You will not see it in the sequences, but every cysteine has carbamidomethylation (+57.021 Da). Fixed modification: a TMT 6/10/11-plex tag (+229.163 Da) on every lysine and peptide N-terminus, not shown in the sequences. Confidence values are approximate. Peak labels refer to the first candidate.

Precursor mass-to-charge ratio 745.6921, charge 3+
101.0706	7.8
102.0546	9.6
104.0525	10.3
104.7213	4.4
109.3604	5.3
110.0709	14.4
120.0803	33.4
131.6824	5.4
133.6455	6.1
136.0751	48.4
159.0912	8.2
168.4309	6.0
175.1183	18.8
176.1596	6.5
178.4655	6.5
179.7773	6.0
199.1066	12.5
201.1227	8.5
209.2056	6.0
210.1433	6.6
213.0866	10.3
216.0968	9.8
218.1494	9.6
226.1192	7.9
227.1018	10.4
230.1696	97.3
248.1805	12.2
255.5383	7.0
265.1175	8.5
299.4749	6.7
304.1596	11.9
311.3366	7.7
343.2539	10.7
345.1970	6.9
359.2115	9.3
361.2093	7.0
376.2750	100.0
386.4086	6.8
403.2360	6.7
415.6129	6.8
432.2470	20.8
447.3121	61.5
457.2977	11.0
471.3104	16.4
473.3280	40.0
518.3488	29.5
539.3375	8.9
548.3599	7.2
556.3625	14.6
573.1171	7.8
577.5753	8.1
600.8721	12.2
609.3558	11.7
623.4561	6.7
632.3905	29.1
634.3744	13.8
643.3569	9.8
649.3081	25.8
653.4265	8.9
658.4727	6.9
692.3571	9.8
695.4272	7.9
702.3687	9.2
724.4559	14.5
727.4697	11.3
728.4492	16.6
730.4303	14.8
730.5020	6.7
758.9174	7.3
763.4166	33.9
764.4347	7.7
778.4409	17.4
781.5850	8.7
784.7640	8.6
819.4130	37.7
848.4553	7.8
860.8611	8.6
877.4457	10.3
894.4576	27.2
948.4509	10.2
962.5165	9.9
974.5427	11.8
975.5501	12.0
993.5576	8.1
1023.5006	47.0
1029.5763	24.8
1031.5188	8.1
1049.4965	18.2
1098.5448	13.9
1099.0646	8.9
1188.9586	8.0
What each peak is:
m/z 175.1183: y1
m/z 649.3081: y5
m/z 819.4130: y7
m/z 948.4509: y8
m/z 1049.4965: y9
m/z 343.2539: b1
m/z 471.3104: b2
m/z 634.3744: b3
m/z 763.4166: b4
m/z 894.4576: b5
m/z 1023.5006: b6
m/z 101.0706: imm. Q
m/z 102.0546: imm. E
m/z 104.0525: imm. M
m/z 136.0751: imm. Y
m/z 230.1696: cleaved tag
Putative IDs:
#1 IQYEMEYTEGISQQMR 99%
Modifications: only the fixed ones | Molecular formula: C93[13C]4H152N23[15N]O32S2 | Calculated mass: 2234.0550 Da | Precursor mass error: -0.3 ppm | Protein match: Mitochondrial fission factor (MFF, A0ABI7ZZE7) | Location: 33-48

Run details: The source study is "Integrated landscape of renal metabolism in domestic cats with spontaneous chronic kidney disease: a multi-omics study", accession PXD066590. The specimen is from Felis catus. Sample details: material: kidney cortex. The proteins underwent trypsin digestion. Which instrument? Orbitrap Fusion Lumos.